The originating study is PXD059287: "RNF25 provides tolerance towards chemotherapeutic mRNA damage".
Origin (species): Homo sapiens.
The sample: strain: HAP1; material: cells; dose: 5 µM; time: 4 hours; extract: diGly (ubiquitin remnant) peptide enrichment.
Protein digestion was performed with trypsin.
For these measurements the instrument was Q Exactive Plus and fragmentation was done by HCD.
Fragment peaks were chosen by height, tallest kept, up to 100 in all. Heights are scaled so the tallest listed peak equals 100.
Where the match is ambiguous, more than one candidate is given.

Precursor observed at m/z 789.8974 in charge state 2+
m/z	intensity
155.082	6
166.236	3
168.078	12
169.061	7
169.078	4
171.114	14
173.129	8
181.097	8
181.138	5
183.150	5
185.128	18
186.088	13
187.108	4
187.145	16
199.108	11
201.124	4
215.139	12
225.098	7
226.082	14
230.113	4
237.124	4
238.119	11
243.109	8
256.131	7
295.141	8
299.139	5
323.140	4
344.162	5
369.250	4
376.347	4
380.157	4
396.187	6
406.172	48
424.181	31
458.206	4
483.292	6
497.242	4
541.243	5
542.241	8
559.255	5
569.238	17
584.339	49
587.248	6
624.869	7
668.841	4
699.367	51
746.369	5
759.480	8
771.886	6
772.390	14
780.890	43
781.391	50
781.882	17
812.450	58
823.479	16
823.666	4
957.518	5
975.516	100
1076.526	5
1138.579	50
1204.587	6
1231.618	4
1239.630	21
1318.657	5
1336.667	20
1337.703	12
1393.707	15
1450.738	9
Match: QGGPTYYIDTNALR(+10)
Confidence in the match: 0.99
Modifications: a heavy SILAC label on R14 | Elemental formula: C63[13C]6H105N15[15N]4O23 | Calculated monoisotopic mass: 1577.7713 Da | Error: +5.6 ppm | Share of listed intensity explained: 69% | Bond coverage: 12 of 13 | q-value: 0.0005 | Precursor neutral mass: 1577.780 Da | Order not fixed by the main ion series: A12-L13
Assigned peaks: 155.082 internal-GP, 168.078 b(2)-H2O, 169.061 b(2)-NH3, 171.114 internal-PT-CO, 181.097 internal-PT-H2O, 185.128 y(1), 186.088 b(2), 199.108 internal-PT, 225.098 b(3)-H2O, 226.082 b(3)-NH3, 238.119 internal-GPT-H2O, 243.109 b(3), 256.131 internal-GPT, 323.140 b(4)-NH3, 369.250 y(3), 424.181 b(5)-NH3, 483.292 y(4), 584.339 y(5), 587.248 b(6)-NH3, 668.841 y(11)^2+, 699.367 y(6), 780.890 prec-H2O^2+, 781.391 prec-NH3^2+, 812.450 y(7), 957.518 y(8)-H2O, 975.516 y(8), 1138.579 y(9), 1239.630 y(10), 1318.657 y(11)-H2O, 1336.667 y(11), 1393.707 y(12), 1450.738 y(13)